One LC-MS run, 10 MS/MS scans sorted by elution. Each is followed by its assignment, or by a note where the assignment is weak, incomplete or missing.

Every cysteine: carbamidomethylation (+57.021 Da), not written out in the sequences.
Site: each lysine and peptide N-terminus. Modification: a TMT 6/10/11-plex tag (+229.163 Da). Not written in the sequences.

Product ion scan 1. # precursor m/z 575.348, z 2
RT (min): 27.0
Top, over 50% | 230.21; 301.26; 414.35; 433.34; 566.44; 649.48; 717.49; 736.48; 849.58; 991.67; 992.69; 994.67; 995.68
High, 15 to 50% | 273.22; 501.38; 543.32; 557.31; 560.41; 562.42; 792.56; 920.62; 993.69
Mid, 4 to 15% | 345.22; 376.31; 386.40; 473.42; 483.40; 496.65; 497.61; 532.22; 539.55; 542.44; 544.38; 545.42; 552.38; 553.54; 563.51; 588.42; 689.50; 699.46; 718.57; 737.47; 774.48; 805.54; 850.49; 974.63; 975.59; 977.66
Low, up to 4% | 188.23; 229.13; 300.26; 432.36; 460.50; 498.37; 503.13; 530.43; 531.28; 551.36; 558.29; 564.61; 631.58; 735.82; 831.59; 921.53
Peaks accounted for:
  273.22 a1
  301.26 b1
  376.31 y1
  386.40 a2
  414.35 b2
  433.34 y2
  473.42 a3
  483.40 b3-H2O
  501.38 b3
  560.41 a4
  562.42 y3
  563.51 y3 13C
  566.44 precursor-H2O++
  588.42 b4
  649.48 y4
  689.50 a5
  699.46 b5-H2O
  717.49 b5
  718.57 b5 13C
  736.48 y5
  737.47 y5 13C
  774.48 b6
  831.59 y6-H2O
  849.58 y6
  850.49 y6 13C
Shortlist:
- ALSSEGK (90%)
Modified residues: only the fixed ones

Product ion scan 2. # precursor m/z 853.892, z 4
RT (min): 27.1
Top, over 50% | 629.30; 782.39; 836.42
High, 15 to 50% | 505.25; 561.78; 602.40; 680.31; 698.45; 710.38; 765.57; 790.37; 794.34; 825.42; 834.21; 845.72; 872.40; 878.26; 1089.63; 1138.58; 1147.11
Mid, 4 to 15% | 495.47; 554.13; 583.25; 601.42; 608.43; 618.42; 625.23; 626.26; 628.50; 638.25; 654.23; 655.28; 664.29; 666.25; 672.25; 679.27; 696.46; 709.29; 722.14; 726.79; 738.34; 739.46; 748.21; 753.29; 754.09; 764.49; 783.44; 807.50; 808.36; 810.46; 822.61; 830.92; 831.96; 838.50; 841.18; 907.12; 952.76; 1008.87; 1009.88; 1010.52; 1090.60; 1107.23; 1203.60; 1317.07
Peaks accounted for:
  608.43 b3
  618.42 b9++
  680.31 y5
  698.45 b10++
  726.79 y18+++
  782.39 b5
  783.44 b5 13C
  794.34 y6
  830.92 y14++
  952.76 y16++
  1089.63 y18++
Shortlist:
- QHISSPELNCNNEINGHTNETNTEM[Oxidation]QR (98%)
Modified residues: oxidation on M25

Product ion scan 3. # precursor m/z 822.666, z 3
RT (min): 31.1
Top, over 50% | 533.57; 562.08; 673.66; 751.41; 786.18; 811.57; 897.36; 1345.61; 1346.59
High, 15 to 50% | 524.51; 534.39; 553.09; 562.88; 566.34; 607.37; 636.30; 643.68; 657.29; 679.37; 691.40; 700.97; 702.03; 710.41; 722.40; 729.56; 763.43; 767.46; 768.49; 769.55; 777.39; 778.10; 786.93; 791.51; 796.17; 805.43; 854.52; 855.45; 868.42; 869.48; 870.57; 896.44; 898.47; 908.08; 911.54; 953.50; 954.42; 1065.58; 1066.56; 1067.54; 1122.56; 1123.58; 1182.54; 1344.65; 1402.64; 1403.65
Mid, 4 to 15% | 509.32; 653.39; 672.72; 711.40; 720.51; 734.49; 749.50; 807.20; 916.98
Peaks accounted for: none made
Shortlist: not identified

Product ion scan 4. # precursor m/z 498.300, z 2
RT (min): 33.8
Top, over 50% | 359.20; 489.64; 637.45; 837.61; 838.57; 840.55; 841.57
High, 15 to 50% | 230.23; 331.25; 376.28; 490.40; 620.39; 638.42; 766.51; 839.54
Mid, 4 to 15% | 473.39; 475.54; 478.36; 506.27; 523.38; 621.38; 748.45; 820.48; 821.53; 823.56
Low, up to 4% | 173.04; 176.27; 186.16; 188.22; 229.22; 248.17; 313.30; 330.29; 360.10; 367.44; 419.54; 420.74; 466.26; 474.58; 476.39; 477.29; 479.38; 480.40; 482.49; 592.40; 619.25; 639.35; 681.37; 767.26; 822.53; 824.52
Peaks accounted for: none made
Shortlist: none found

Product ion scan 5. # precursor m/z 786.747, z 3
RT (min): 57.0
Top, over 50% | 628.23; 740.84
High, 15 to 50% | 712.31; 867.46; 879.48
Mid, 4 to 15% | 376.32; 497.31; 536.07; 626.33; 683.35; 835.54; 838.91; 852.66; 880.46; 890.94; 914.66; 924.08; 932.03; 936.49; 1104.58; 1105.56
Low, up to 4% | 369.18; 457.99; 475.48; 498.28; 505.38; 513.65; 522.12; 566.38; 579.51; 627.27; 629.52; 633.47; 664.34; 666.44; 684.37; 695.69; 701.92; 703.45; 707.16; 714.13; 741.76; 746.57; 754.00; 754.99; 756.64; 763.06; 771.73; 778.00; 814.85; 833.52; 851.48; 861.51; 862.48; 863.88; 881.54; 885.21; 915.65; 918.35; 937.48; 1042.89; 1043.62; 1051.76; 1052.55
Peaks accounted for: none made
Shortlist: unassigned

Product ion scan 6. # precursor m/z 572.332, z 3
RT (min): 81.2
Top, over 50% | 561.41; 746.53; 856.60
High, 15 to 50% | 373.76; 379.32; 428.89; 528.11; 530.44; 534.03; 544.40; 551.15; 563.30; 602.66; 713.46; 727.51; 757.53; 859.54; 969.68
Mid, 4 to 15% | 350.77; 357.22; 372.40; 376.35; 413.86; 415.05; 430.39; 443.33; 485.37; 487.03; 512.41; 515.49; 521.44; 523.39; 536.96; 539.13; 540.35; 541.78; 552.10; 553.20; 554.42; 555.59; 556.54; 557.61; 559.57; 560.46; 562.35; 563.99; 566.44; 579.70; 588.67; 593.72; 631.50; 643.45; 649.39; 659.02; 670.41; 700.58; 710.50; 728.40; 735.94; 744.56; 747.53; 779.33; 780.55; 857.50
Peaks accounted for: none made
Shortlist: no confident match

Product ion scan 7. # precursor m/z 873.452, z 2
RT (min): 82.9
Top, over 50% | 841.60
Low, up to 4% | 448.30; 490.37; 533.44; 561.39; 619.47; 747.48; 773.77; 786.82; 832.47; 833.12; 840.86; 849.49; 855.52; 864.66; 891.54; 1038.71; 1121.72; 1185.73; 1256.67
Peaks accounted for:
  448.30 b2
  490.37 y2
  533.44 a3
  561.39 b3
  619.47 y3
  747.48 y4
  855.52 b5
  864.66 precursor-H2O++
  891.54 y6
  1038.71 y7
  1256.67 b9
Shortlist:
- SMIM[Oxidation]FGSQENK (90%)
Modified residues: oxidation on M4

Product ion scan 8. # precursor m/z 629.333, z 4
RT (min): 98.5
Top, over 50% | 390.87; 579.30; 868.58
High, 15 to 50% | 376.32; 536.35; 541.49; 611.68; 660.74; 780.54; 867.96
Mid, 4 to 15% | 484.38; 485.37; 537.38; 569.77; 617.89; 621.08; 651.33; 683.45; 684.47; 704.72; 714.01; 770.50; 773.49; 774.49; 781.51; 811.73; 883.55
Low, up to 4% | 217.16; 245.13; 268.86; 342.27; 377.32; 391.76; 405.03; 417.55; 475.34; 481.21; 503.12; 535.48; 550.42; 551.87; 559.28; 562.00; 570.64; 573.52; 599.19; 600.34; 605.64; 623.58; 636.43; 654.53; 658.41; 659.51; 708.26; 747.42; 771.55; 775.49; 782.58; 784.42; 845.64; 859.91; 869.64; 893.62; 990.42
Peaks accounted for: none made
Shortlist: none found

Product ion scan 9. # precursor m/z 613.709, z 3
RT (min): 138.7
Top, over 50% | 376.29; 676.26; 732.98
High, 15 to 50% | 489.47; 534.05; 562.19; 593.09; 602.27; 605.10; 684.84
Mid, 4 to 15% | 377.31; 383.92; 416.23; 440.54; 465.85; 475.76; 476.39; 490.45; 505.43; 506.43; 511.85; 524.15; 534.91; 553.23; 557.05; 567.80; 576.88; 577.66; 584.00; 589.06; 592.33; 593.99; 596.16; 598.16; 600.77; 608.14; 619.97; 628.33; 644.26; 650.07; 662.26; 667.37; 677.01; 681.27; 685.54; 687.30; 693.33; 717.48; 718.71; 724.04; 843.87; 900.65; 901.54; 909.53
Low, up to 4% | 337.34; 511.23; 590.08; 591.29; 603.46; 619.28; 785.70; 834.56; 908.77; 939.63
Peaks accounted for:
  376.29 y1
  377.31 y1 13C
  440.54 b6++
  489.47 y2
  490.45 y2 13C
  562.19 b9++
  602.27 y3
  603.46 y3 13C
  676.26 b11++
  717.48 y4
Shortlist:
- HNTALLAATDLLK (65%)

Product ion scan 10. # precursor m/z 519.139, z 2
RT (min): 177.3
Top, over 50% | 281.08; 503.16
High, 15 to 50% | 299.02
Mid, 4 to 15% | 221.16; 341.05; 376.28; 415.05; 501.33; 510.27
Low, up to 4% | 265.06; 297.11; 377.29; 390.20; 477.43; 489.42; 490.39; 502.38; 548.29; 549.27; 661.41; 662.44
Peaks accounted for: none made
Shortlist: no reliable match

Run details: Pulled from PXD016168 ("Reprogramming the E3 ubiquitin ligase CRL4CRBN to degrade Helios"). The sample analysed here came from Homo sapiens. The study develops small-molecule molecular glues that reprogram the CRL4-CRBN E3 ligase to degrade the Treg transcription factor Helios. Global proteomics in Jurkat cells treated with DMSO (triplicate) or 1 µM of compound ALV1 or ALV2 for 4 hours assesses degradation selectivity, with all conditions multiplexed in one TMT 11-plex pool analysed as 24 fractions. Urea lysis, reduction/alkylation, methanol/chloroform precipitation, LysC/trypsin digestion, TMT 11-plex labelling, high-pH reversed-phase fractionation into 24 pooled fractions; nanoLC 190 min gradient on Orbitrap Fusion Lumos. Recorded for this sample: run type: fraction series; strain: Jurkat; material: cells; health: T-cell acute lymphoblastic leukemia cell line; time: 4 hours; tmt channels: vehicle (DMSO) x3, ALV1 1 µM, ALV2 1 µM; fraction: 18. Cleavage enzyme: trypsin. MS instrument: Orbitrap Fusion Lumos | fragmentation: CID. Low-resolution MS/MS; allow 0.5 m/z on fragment masses.